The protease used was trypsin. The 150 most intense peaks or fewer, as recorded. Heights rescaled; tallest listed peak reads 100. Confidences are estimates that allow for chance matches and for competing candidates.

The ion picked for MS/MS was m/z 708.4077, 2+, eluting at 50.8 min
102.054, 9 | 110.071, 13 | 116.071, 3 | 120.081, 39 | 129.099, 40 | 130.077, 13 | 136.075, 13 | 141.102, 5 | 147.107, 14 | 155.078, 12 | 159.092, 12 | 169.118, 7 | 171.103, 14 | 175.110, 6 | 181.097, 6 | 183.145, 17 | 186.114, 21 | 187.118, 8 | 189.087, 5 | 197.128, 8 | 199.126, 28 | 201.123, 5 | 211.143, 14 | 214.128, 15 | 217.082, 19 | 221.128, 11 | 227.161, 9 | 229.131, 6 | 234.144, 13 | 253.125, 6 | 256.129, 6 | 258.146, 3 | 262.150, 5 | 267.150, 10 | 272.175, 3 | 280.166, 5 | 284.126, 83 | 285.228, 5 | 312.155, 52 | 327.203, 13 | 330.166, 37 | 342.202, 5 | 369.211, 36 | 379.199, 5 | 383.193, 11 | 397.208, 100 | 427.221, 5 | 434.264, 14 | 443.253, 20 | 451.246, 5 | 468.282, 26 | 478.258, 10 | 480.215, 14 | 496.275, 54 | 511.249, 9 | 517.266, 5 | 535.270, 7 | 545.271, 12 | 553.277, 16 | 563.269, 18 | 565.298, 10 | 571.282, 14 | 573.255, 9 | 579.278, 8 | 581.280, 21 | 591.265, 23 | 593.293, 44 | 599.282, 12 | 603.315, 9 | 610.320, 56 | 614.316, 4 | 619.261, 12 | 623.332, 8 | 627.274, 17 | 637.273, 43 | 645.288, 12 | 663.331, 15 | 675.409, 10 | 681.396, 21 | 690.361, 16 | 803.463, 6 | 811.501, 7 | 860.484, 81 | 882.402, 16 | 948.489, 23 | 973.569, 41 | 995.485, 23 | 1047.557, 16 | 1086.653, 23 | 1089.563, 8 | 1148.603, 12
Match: DTILLGQIQSISK - 99%
Elemental formula: C62H110N16O21
Theoretical neutral mass: 1414.8031 Da
Share of listed intensity explained: 20%
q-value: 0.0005
Neutral mass: 1414.801 Da
Residues the ladder does not order: D1-T2, I8-Q9, S10-I11, S12-K13
Fragment matches: [(189.087, "a2+"), (217.082, "b2+"), (234.144, "y2+"), (312.155, "b3-H2O+"), (330.166, "b3+"), (434.264, "y4+"), (443.253, "b4+"), (675.409, "y6+"), (803.463, "y7+"), (860.484, "y8+"), (973.569, "y9+"), (1086.653, "y10+")]